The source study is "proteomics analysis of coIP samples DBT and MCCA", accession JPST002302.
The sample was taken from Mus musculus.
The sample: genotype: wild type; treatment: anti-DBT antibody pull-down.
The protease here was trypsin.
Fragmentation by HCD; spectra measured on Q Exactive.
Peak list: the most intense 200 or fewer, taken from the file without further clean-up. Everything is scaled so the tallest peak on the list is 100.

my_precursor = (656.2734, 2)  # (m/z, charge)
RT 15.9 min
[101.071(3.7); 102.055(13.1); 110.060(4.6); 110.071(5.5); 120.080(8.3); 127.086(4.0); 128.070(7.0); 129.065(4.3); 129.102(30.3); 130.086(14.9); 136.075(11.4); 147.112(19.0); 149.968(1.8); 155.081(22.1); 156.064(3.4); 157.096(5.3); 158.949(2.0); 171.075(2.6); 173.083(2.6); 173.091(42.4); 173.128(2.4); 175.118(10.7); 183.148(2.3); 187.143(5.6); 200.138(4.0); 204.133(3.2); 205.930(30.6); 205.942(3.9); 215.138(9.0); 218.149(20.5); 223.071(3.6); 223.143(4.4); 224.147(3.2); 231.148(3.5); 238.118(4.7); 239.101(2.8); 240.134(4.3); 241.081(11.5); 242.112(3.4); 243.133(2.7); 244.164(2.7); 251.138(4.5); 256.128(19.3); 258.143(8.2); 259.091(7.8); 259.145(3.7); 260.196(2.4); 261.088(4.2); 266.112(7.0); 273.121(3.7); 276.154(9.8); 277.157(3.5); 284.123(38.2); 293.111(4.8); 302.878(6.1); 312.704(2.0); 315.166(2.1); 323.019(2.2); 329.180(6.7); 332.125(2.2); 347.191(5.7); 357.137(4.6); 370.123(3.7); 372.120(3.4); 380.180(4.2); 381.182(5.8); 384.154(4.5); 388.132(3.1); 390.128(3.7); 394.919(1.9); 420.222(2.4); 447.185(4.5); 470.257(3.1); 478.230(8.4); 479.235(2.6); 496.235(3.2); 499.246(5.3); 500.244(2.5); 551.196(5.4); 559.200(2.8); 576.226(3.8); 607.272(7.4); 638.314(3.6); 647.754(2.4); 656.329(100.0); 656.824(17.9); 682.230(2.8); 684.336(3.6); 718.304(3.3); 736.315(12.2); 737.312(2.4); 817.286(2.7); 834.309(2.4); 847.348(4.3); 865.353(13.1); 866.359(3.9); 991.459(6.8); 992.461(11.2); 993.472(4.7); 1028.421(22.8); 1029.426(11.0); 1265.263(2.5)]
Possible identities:
- [+26.0157]-EQYEEEMEAK (strong)
Modifications: an acetaldehyde adduct on the N-terminus; Calculated mass: 1310.5336 Da; Share of listed intensity explained: 41%; Bond coverage: 9 of 9; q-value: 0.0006; Source protein: Myosin-6 (Myh6, Q02566); Taxon: Mus musculus; Measured neutral mass: 1310.532 Da
Interpreted peaks: 147.112 -> y1; 218.149 -> y2; 347.191 -> y3; 478.230 -> y4; 607.272 -> y5; 736.315 -> y6; 865.353 -> y7; 1028.421 -> y8; 156.064 -> b1; 284.123 -> b2; 447.185 -> b3; 576.226 -> b4; 834.309 -> b6; 129.102 -> y1-H2O; 130.086 -> y1-NH3; 200.138 -> y2-H2O; 329.180 -> y3-H2O; 718.304 -> y6-H2O; 847.348 -> y7-H2O; 266.112 -> b2-H2O; 559.200 -> b4-NH3; 817.286 -> b6-NH3; 128.070 -> a1; 256.128 -> a2; 647.754 -> precursor-NH3 2+; 332.125 -> int MEA; 370.123 -> int EEE-H2O; 372.120 -> int EEM-H2O; 388.132 -> int EEE; 390.128 -> int EEM; 551.196 -> int YEEE; 101.071 -> Imm-Q; 102.055 -> Imm-E; 136.075 -> Imm-Y; 479.235 -> y4 M+1; 737.312 -> y6 M+1; 866.359 -> y7 M+1; 1029.426 -> y8 M+1